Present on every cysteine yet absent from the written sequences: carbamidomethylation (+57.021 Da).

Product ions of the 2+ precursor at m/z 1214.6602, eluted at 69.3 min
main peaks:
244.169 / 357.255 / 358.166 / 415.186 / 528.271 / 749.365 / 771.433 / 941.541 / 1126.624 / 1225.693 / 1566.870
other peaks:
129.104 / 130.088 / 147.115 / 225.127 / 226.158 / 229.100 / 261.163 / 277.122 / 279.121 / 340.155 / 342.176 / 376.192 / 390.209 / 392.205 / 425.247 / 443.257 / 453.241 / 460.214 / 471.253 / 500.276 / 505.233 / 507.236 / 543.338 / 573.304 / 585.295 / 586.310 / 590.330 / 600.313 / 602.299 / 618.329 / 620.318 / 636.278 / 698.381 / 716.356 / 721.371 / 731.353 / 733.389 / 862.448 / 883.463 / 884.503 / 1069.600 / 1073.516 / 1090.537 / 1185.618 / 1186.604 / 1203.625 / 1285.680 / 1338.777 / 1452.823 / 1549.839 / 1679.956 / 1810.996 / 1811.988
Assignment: ELDLFMINNLVGQGLPMWLPK
Match confidence: high, 99%
PTMs: none; Molecular formula: C113H178N26O29S2; Mass error: +15.0 ppm; Bonds covered: 16 of 20; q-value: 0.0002; Source protein: Threonine--tRNA ligase (thrS, A0A2X0S0J4); Position in protein: 246-266; Measured neutral mass: 2427.306 Da; Residues whose order the peaks leave open: E1-D3, G14-L15, P16-M17
Ions assigned:
mz,ion
244.169,y2+
771.433,y6+
1126.624,y10+
357.255,y3+
749.365,b6+
1225.693,y11+
358.166,b3+
941.541,y8+
528.271,int. LPMW
415.186,int. PMW
1566.870,y14+
600.313,b5-H2O+
340.155,b3-H2O+
543.338,y4+
471.253,b4+
147.115,y1+
226.158,y2-H2O+
453.241,b4-H2O+
376.192,int. DLF
731.353,b6-H2O+
129.104,y1-H2O+
1452.823,y13+
1338.777,y12+
1186.604,b10-NH3+
1203.625,b10+
862.448,b7+
1679.956,y15+
1073.516,b9-NH3+
507.236,int. DLFM
443.257,a4+
392.205,int. LFM
1185.618,b10-H2O+
1811.988,y16+ iso1
1090.537,b9+
261.163,int. LF
1069.600,y9+
721.371,a6+
130.088,y1-NH3+
279.121,int. FM
225.127,b2-H2O+
1549.839,y14-NH3+
1810.996,y16+

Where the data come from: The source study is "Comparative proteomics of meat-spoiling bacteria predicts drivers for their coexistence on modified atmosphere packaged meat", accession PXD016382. Recorded for this sample: material: bacterial cells; medium: meat simulation medium; time: exponential growth phase. Cleaved with trypsin. Mass spectrometer: Q Exactive HF-X. Fragmentation method: HCD.